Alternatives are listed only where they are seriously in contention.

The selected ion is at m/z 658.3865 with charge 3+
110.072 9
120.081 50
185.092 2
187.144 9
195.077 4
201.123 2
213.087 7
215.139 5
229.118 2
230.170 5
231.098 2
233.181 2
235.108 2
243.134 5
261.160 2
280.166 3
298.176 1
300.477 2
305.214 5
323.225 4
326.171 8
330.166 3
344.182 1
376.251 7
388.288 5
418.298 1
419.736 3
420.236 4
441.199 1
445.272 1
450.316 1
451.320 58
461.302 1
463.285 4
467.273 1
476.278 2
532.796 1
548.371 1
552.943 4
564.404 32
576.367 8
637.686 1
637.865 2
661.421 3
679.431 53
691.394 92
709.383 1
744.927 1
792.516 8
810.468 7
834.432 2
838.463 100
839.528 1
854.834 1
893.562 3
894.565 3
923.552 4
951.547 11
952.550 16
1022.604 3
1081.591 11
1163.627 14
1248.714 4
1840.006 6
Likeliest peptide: [+304.2071]-ASLDFLETIDLK[+304.2071]
Confidence: firm
PTMs: a TMTpro tag on the N-terminus and a TMTpro tag on K12
Explained intensity: 82%
Cleavages seen: 11 of 11
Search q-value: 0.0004
Observed mass: 1972.138 Da
Order taken from the database: none
Assignments:
ion	m/z
b5	838.463
b4	691.394
y1	451.320
y3	679.431
immonium F	120.081
y2	564.404
b8-18	1163.627
b6	951.547
internal TI-28	187.144
y4	792.516
internal LET-18	326.171
b3	576.367
b1	376.251
internal ET-18	213.087
a5	810.468
internal LE	243.134
tag ion	305.214
internal TI	215.139
b2	463.285
a6	923.552
internal TID	330.166
y5	893.562
y6	1022.604
y3-18	661.421
internal ET	231.098
internal SL	201.123
internal LD	229.118
internal FL	261.160
b2-18	445.272
a3	548.371
internal LET	344.182

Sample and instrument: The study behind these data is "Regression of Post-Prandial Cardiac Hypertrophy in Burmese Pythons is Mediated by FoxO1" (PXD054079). The sample originates from Python bivittatus. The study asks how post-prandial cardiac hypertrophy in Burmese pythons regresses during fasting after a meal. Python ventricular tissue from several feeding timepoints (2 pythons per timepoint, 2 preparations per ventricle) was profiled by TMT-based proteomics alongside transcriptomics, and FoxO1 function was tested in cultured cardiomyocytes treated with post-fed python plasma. Experimental condition: material: heart ventricle tissue; mixed: pooled feeding timepoints (TMT multiplex). Protease: trypsin. Instrument: Q Exactive HF-X. Processing: isotope clusters collapsed and converted to charge 1; other peaks left as measured.